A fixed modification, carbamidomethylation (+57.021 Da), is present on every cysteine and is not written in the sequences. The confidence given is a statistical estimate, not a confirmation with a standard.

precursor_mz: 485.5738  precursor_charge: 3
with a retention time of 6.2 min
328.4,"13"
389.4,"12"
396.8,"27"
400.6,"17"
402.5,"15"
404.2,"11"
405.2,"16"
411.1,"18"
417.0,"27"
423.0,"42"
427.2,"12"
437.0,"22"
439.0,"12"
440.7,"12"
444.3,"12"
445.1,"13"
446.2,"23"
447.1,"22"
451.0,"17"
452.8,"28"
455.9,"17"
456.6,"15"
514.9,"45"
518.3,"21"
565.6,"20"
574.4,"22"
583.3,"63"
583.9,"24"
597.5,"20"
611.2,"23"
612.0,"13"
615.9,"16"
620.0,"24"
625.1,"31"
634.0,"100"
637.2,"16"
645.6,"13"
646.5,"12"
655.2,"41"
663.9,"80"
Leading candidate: STTHHVHHFHSK (near certain)
Molecular formula: C64H91N23O17
Monoisotopic mass: 1453.6963 Da
Explained intensity: 40%
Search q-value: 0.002
Peak labels:
328.4,"13" "unknown"
389.4,"12" "unknown"
396.8,"27" "y6^2"
400.6,"17" "unknown"
402.5,"15" "unknown"
404.2,"11" "unknown"
405.2,"16" "unknown"
411.1,"18" "unknown"
417.0,"27" "unknown"
423.0,"42" "y10^3"
427.2,"12" "b4"
437.0,"22" "unknown"
439.0,"12" "unknown"
440.7,"12" "unknown"
444.3,"12" "unknown"
445.1,"13" "unknown"
446.2,"23" "y7^2"
447.1,"22" "unknown"
451.0,"17" "unknown"
452.8,"28" "unknown"
455.9,"17" "unknown"
456.6,"15" "unknown"
514.9,"45" "y8^2"
518.3,"21" "y4"
565.6,"20" "unknown"
574.4,"22" "unknown"
583.3,"63" "y9^2"
583.9,"24" "unknown"
597.5,"20" "unknown"
611.2,"23" "b10^2"
612.0,"13" "unknown"
615.9,"16" "unknown"
620.0,"24" "unknown"
625.1,"31" "unknown"
634.0,"100" "y10^2"
637.2,"16" "unknown"
645.6,"13" "unknown"
646.5,"12" "unknown"
655.2,"41" "y5"
663.9,"80" "unknown"

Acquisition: Organisms in this study: Mus musculus and Rattus norvegicus. Recorded for this sample: material: brain membrane fraction; treatment: affinity purification with anti-NRX1-3; method: Orbitrap Elite, CID top10. Digestion enzyme: trypsin. Fragmented by CID. Low-resolution MS/MS; allow 0.5 m/z on fragment masses.